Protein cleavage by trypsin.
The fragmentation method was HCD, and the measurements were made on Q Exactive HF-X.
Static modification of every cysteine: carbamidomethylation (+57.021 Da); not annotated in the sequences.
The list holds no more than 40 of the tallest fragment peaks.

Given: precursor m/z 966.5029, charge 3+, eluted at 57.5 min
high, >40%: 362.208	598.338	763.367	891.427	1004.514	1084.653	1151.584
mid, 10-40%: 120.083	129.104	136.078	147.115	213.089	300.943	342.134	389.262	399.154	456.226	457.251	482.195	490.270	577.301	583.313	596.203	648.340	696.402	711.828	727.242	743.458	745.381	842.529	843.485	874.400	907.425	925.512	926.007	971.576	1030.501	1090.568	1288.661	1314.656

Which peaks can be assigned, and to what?
| m/z | ion |
|---|---|
| 120.08 | imm. F |
| 129.10 | y1-H2O |
| 136.08 | imm. Y |
| 147.12 | y1 |
| 213.09 | internal-PD |
| 342.13 | internal-PDE |
| 362.21 | y3 |
| 389.26 | b3 |
| 399.15 | internal-PDEG |
| 490.27 | y4 |
| 577.30 | y5 |
| 583.31 | internal-PGSIVE |
| 648.34 | y6 |
| 743.46 | b7 |
| 763.37 | y7 |
| 842.53 | b8 |
| 874.40 | y8-NH3 |
| 891.43 | y8 |
| 907.43 | y16²⁺ |
| 971.58 | b9 |
| 1004.51 | y9 |
| 1084.65 | b10 |
| 1151.58 | y10 |
| 1314.66 | y11 |

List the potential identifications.
1. KIFPGSIVEIPDEGTYFIQDASQSQK, 0.99

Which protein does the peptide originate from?
S4 domain-containing protein YaaA (yaaA, A0AAW9JVV7, Carnobacterium maltaromaticum), residues 52 to 77.

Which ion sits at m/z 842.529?
At m/z 842.529: b8, corresponding to the first 8 residues (KIFPGSIV), charge 1+.